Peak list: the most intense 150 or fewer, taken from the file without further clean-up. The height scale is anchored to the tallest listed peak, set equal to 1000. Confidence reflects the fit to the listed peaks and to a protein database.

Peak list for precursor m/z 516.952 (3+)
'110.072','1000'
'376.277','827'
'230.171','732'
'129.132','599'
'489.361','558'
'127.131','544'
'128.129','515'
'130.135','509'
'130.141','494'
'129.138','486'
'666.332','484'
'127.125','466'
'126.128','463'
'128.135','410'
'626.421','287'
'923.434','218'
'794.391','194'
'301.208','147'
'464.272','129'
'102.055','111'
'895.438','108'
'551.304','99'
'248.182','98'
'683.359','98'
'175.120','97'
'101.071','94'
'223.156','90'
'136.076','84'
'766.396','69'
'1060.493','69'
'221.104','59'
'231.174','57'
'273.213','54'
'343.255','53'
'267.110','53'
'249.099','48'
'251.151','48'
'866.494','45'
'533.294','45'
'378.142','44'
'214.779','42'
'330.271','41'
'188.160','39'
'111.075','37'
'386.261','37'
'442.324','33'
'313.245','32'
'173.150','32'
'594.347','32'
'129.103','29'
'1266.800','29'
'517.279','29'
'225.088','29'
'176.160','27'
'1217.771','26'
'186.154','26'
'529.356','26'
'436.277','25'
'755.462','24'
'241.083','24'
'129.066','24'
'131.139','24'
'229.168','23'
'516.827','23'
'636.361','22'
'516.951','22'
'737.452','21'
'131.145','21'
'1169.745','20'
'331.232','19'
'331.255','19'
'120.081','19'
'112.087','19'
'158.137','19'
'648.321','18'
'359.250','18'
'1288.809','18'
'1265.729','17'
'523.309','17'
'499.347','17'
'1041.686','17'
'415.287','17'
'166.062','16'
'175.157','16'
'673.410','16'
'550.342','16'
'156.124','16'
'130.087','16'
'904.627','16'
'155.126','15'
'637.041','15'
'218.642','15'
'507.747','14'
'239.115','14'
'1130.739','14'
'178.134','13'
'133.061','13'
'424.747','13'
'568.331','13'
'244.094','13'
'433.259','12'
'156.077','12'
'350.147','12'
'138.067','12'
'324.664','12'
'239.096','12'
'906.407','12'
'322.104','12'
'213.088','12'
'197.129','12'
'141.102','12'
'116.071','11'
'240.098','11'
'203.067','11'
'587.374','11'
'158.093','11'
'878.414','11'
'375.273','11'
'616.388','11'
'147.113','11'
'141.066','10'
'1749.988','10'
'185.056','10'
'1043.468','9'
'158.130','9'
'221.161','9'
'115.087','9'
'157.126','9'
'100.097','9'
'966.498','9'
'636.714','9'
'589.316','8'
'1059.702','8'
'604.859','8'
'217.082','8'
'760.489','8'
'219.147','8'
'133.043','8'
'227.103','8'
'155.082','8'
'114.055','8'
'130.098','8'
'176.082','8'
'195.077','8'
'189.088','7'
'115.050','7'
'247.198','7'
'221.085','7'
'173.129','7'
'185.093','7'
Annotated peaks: 101.071 is Q immonium | 102.055 is E immonium | 110.072 is H immonium | 111.075 is H immonium isotope | 126.128 is reporter ion | 127.125 is reporter ion | 127.131 is reporter ion | 128.129 is reporter ion | 128.135 is reporter ion | 129.132 is reporter ion | 129.138 is reporter ion | 130.135 is reporter ion | 130.141 is reporter ion | 131.139 is reporter ion | 131.145 is reporter ion | 136.076 is Y immonium | 185.056 is SD-H2O internal | 203.067 is SD internal | 223.156 is HI-CO internal | 230.171 is whole tag | 231.174 is whole tag isotope | 239.115 is EH-CO internal | 244.094 is DQ internal | 249.099 is EH-H2O internal | 251.151 is HI internal | 267.110 is EH internal | 273.213 is a1 | 301.208 is b1 | 359.250 is y1-NH3 | 376.277 is y1 | 433.259 is y5-H2O++ | 436.277 is a2 | 464.272 is b2 | 489.361 is y2 | 516.951 is p+++ | 523.309 is a3 | 533.294 is b3-H2O | 551.304 is b3 | 626.421 is y3 | 648.321 is b4-H2O | 666.332 is b4 | 737.452 is y4-H2O | 755.462 is y4 | 766.396 is a5 | 794.391 is b5 | 866.494 is y5-NH3 | 895.438 is a6 | 906.407 is b6-NH3 | 923.434 is b6 | 1043.468 is b7-NH3 | 1060.493 is b7
Possible identities:
1. (tmt)-AYSDQEHIK(tmt) - confident
Elemental formula: C63[13C]8H111N15[15N]2O21
Monoisotopic mass: 1547.8350 Da
Explained intensity: 84%
Backbone bonds with an ion: 8 of 8
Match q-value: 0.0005
From protein: Chromodomain-helicase-DNA-binding protein 2 (CHD2, O14647)
Protein positions: 1519-1527
Taxon: Homo sapiens
Precursor neutral mass: 1547.834 Da

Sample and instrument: Sample from Homo sapiens. Recorded for this sample: strain: iPSC line with NKX2-1 GFP and SFTPC tdTomato reporters; material: iPSC-derived alveolar epithelial type 2 cells; genotype: doxycycline-inducible KRAS G12D in AAVS1; extract: whole proteome; tmt mix: doxycycline vs vehicle. Protease for the digest: trypsin. The peptides were measured on Q Exactive HF-X. Charge deconvolution was applied to those fragments whose charge was readable.